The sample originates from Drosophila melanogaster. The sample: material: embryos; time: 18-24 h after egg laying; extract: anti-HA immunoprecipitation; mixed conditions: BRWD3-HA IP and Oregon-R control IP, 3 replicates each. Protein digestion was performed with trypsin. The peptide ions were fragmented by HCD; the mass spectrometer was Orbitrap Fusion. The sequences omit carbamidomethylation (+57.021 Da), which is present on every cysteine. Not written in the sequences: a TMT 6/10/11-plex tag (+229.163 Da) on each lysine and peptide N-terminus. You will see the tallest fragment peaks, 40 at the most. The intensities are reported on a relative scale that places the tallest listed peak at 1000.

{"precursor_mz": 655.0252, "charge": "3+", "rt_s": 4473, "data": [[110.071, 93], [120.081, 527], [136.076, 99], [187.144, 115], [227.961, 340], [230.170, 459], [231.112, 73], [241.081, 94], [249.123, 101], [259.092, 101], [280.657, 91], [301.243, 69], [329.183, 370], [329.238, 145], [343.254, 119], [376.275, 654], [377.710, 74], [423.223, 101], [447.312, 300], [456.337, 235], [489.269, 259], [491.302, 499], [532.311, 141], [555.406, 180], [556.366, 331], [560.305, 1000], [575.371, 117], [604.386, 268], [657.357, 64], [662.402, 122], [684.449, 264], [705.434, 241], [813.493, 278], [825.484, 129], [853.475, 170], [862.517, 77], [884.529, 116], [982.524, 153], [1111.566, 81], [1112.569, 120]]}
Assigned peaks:
560.305,b3
376.275,y1
120.081,F immonium
491.302,y2
230.170,whole tag
604.386,y3
489.269,b2
705.434,y4
853.475,b6
982.524,b7
329.238,b1
532.311,a3
825.484,a6
249.123,internal-FT
259.092,internal-EE
423.223,internal-PPVE
241.081,internal-EE-H2O
1111.566,b8
231.112,internal-FT-H2O
301.243,a1
657.357,b4
Proposed peptide: VCAPPVEEFTIDK
Chance of being right: 99%
Modified residues: only the fixed ones
Molecular formula: C83[13C]8H145N17[15N]2O26S
Calculated monoisotopic mass: 1962.0538 Da
Error: -0.0 ppm
Matched intensity: 61%
Cleavages seen: 11 of 12